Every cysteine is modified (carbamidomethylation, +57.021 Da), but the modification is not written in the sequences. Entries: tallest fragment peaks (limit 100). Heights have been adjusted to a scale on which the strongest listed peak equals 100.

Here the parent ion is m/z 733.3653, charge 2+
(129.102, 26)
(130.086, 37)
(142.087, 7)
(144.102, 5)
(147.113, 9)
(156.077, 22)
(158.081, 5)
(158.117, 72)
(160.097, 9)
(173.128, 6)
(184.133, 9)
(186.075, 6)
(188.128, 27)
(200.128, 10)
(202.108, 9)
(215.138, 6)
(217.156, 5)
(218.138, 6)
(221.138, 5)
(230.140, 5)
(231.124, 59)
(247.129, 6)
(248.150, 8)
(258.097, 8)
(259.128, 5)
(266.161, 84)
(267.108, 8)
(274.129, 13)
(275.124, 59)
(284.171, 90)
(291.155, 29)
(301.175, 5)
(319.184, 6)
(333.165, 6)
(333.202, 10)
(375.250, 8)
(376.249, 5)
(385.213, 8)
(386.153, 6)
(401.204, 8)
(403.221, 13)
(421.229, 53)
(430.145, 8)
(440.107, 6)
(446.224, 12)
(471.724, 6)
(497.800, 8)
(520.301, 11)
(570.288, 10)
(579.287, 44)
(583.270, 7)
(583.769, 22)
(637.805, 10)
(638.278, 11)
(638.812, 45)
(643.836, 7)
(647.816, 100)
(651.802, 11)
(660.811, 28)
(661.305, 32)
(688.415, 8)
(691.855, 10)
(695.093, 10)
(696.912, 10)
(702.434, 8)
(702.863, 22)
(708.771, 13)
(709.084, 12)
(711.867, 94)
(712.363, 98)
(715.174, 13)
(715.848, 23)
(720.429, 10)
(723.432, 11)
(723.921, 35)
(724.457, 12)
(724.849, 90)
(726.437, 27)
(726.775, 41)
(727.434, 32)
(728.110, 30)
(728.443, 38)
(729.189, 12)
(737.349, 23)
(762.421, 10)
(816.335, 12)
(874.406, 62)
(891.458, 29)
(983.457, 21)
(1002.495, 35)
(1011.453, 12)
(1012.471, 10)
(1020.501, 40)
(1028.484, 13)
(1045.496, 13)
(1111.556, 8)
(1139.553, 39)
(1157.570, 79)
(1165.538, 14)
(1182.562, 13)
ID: (carb)-KHHEEEIVHHK - 98%
Modifications: carbamylation on the N-terminus
Elemental formula: C63H96N22O19
Theoretical neutral mass: 1464.7222 Da
Mass error: -4.2 ppm
Source protein: ATPase inhibitor, mitochondrial (ATP5IF1, Q9UII2)
Protein positions: 72-82
Measured neutral mass: 1464.716 Da
Order not fixed by the main ion series: E6-I7
Ions assigned: 147.113: y1 | 284.171: y2 | 421.229: y3 | 520.301: y4 | 762.421: y6 | 891.458: y7 | 1020.501: y8 | 1157.570: y9 | 579.287: y9(2+) | 647.816: y10(2+) | 446.224: b3 | 1045.496: b8 | 1182.562: b9 | 129.102: y1-18 | 130.086: y1-17 | 266.161: y2-18 | 403.221: y3-18 | 1002.495: y8-18 | 1139.553: y9-18 | 570.288: y9-18(2+) | 638.812: y10-18(2+) | 291.155: b2-18 | 816.335: b6-17 | 1028.484: b8-17 | 1165.538: b9-17 | 583.270: b9-17(2+) | 651.802: b10-17(2+) | 724.849: prec-17(2+)

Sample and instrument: Sample origin: Homo sapiens. Protein digestion was performed with trypsin. Ion dissociation was performed by HCD.